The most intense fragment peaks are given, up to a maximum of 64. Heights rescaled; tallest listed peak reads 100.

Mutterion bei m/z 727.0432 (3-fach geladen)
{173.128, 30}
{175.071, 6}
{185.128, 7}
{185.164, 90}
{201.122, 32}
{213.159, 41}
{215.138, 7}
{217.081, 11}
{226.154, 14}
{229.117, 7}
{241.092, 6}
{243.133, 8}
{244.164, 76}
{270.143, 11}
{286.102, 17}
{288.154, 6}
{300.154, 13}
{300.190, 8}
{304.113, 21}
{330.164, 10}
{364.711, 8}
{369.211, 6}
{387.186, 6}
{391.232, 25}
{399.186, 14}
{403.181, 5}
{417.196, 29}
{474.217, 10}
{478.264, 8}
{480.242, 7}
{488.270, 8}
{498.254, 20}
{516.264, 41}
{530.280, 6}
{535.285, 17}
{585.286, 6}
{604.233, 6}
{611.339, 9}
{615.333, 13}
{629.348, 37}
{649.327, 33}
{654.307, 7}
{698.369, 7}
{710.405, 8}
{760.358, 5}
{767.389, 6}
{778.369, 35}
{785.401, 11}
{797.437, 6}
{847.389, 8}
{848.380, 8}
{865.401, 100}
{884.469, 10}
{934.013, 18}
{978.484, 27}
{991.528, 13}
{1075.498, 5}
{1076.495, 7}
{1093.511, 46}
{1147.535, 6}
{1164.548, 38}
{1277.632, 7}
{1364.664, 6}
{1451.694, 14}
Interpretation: VISSELVSSLADLSENGSFPK, 0.99
Modifications: none; Molecular formula: C95H155N23O35; Monoisotopic mass: 2178.1056 Da; Explained intensity: 87%; Backbone bonds with an ion: 17 of 20; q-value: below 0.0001; Source protein: Plakophilin 1 (PKP1, A0A671YI06); Position in protein: 659-679; Species: Sparus aurata; Order not fixed by the main ion series: V1-I2, S4-E5, P20-K21
Identified fragments: 244.164 -> y2 | 391.232 -> y3 | 478.264 -> y4 | 535.285 -> y5 | 649.327 -> y6 | 778.369 -> y7 | 865.401 -> y8 | 978.484 -> y9 | 1093.511 -> y10 | 1164.548 -> y11 | 1277.632 -> y12 | 1364.664 -> y13 | 1451.694 -> y14 | 213.159 -> b2 | 300.190 -> b3 | 516.264 -> b5 | 629.348 -> b6 | 226.154 -> y2-18 | 760.358 -> y7-18 | 847.389 -> y8-18 | 848.380 -> y8-17 | 1075.498 -> y10-18 | 1076.495 -> y10-17 | 369.211 -> b4-18 | 498.254 -> b5-18 | 611.339 -> b6-18 | 710.405 -> b7-18 | 797.437 -> b8-18 | 884.469 -> b9-18 | 185.164 -> a2 | 488.270 -> a5 | 173.128 -> internal IS-28 | 175.071 -> internal SS | 185.128 -> internal LA | 201.122 -> internal IS | 215.138 -> internal EL-28 | 217.081 -> internal SE | 229.117 -> internal DL | 243.133 -> internal EL | 270.143 -> internal ISS-18 | 286.102 -> internal SSE-18 | 288.154 -> internal ISS | 300.154 -> internal LAD | 304.113 -> internal SSE | 330.164 -> internal SEL | 387.186 -> internal SLAD | 417.196 -> internal ISSE

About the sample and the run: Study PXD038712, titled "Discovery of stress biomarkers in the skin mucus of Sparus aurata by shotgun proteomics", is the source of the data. The sample was obtained from Sparus aurata. Skin mucus diluted, solubilised with DTT/EDTA buffer, cleaned up with a 2D clean-up kit, SP3 preparation, trypsin/LysC digestion; nanoLC C18 (50 cm) on Q Exactive, positive DDA top-10 HCD. Sample conditions: material: skin mucus; treatment: hypoxia. Protease: trypsin. Run on Q Exactive.